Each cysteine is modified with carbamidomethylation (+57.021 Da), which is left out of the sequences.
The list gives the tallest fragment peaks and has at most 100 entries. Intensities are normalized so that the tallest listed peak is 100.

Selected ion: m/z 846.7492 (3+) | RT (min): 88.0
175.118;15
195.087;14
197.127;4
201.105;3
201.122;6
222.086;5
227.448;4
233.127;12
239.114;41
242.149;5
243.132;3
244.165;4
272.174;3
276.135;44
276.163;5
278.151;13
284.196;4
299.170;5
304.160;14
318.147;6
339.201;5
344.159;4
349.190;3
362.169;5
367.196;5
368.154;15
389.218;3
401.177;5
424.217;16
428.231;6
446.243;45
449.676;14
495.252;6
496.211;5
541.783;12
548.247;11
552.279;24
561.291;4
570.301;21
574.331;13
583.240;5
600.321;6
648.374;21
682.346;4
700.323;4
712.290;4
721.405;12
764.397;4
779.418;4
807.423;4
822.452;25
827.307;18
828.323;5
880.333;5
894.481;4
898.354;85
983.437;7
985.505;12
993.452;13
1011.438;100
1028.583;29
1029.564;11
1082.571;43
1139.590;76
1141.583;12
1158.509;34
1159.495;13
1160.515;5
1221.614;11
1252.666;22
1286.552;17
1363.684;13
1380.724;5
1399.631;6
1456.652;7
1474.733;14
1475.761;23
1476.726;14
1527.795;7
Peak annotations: y2 +MK (278.151), y3 +A (349.190), y4 +P (446.243), y5 +K (574.331), y6 +F (721.405), y7 +T (822.452), y8 +Y (985.505), y9 +P (1082.571), y9^2 (541.783), y10 +G (1139.590), y10^2 (570.301), y11 +L (1252.666), y12 +Q (1380.724), y13 +F (1527.795), y13^2 (764.397), b2 +TH (239.114), b3 +E (368.154), b4 +Q (496.211), b5 +S (583.240), b6 +E (712.290), b7 +D (827.307), b8 +A (898.354), b8^2 (449.676), b9 +I (1011.438), b10 +F (1158.509), b11 +Q (1286.552), b12 +L (1399.631), b12^2 (700.323), b13 +G (1456.652), y4-H2O (428.231), y10-H2O^2 (561.291), y12-NH3 (1363.684), y12-NH3^2 (682.346), y20-H2O^2 (1141.583), b8-H2O (880.333), a9 (983.437), int QL (242.149), int FQ (276.135), int QLG (299.170), int PYT-H2O (344.159), int PYT (362.169), int IFQ (389.218)
Candidate: THEQSEDAIFQLGPYTFKPAMK
Reliability: 99%
Modifications: none
Elemental formula: C115H172N28O35S
Error: -0.1 ppm
Share of listed intensity explained: 69%
Source protein: Two component transcriptional regulator, winged helix family (Pden_2374, A1B4M0)
Protein positions: 123-144
Measured neutral mass: 2537.226 Da
Residues whose order the peaks leave open: T1-H2, M21-K22

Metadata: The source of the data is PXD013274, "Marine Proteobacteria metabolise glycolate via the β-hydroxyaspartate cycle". Species of origin: Paracoccus denitrificans PD1222. The sample: strain: PD1222; material: cells; time: mid-exponential phase; extract: SDS lysate, tryptic peptides (SP3). Proteolysis was carried out with trypsin. What were the spectra measured on? Q Exactive.